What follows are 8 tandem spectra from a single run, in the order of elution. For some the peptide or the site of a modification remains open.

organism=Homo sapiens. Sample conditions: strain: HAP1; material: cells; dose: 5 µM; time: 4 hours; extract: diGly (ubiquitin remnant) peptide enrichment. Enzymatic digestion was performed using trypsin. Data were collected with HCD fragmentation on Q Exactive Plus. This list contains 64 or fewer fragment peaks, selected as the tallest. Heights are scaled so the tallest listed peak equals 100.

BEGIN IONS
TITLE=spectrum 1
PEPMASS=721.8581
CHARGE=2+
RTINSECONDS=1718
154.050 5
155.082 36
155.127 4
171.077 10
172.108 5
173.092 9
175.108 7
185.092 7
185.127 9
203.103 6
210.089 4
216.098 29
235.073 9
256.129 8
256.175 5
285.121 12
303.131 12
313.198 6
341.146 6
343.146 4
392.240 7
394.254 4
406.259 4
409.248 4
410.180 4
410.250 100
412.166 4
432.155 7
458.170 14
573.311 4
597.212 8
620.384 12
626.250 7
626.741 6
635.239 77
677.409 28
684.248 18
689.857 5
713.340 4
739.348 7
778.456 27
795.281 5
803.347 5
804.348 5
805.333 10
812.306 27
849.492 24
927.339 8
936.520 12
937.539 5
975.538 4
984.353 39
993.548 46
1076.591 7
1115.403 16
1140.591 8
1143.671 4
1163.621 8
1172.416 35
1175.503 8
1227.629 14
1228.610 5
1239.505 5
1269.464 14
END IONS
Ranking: unassigned

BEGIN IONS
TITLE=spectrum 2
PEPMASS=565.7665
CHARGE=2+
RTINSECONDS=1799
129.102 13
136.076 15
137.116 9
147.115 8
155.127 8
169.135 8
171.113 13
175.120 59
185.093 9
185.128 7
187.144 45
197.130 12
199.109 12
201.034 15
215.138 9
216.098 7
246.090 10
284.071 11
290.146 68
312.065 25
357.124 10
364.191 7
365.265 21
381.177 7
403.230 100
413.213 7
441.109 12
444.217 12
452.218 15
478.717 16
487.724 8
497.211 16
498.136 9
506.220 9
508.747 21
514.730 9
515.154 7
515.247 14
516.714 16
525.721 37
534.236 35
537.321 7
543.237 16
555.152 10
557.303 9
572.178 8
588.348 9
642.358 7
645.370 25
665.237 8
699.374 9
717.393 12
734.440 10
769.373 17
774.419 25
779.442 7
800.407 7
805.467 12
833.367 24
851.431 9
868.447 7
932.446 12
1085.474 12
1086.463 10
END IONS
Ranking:
#1 C[+125.0477]QEK[+114.0429]LDR: 0.75
#2 another sequence or form: 0.25
Peak identities:
y_1 175.120
y_2 290.146
b_2 357.124
y_3 403.230
b_6^2 478.717
y_4 645.370
y_5 774.419

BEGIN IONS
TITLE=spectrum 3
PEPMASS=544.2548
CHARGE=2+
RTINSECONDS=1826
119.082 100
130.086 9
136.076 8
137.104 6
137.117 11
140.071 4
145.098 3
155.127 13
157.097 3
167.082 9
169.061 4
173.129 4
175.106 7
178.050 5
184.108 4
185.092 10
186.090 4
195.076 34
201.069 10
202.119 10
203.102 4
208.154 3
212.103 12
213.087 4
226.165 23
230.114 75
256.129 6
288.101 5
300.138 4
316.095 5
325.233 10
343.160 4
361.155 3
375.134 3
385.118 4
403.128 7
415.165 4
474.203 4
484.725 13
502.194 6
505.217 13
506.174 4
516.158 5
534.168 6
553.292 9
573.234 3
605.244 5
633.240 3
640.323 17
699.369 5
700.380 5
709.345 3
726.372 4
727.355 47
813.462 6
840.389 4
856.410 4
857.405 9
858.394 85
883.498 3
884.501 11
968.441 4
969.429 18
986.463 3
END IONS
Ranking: not identified

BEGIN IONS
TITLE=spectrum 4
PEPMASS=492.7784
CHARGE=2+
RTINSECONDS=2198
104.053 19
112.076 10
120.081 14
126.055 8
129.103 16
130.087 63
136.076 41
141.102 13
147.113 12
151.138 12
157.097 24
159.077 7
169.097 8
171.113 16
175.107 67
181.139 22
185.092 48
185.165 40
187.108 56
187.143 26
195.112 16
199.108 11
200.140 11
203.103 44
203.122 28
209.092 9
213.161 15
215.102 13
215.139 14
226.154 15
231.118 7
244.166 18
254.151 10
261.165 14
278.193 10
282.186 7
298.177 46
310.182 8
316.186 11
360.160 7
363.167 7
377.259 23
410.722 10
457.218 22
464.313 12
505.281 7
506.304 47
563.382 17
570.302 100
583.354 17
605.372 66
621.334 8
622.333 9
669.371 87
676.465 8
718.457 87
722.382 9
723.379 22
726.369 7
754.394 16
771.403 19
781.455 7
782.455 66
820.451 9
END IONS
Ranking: unassigned

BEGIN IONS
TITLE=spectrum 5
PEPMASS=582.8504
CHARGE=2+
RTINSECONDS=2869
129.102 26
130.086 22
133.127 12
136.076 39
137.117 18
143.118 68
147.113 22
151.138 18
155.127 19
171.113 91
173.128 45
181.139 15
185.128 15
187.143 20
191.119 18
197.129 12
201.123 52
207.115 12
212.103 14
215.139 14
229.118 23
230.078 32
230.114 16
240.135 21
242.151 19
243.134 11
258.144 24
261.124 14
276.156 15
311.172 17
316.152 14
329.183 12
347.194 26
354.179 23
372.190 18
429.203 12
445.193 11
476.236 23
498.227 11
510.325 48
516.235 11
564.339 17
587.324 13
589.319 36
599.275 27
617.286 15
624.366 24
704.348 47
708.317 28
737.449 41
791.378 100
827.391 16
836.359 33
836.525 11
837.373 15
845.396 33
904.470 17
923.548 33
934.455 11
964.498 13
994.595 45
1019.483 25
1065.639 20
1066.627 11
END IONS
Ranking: no confident match

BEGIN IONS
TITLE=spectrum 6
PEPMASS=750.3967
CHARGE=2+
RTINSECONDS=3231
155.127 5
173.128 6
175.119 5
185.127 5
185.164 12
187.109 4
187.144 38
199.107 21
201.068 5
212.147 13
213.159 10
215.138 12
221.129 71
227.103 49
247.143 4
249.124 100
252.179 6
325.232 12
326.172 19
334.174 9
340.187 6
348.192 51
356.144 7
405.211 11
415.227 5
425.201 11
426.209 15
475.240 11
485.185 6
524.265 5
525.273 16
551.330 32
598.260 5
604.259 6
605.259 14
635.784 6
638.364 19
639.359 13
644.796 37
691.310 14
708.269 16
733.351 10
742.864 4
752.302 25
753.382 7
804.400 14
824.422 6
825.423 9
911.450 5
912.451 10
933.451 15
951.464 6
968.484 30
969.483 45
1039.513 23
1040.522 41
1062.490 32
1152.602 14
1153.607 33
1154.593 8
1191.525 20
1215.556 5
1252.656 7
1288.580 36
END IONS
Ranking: no peptide assigned

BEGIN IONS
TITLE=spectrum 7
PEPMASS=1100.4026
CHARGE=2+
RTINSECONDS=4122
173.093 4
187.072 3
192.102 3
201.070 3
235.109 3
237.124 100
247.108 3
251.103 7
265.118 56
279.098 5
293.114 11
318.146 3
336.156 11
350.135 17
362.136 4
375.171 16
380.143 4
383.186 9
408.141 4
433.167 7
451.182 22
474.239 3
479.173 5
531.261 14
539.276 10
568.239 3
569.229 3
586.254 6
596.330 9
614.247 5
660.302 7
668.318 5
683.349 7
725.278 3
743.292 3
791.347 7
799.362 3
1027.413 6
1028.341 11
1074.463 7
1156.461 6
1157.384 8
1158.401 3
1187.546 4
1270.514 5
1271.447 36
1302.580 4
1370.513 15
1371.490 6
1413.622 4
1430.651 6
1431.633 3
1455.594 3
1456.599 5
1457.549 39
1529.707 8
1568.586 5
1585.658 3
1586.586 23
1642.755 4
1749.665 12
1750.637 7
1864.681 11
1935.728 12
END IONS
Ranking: no confident match

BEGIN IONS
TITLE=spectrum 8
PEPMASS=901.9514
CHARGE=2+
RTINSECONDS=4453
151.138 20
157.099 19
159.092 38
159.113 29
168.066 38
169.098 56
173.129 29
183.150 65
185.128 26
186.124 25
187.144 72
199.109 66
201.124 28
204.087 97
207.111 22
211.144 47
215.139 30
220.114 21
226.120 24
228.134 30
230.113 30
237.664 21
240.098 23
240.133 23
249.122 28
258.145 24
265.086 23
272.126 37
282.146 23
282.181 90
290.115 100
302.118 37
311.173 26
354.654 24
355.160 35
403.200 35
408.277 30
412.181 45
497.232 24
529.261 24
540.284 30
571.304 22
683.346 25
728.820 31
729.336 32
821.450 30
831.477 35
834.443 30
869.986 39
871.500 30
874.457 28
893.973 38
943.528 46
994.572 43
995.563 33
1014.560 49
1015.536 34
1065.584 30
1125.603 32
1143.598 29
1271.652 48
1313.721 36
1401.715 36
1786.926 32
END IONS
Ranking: not identified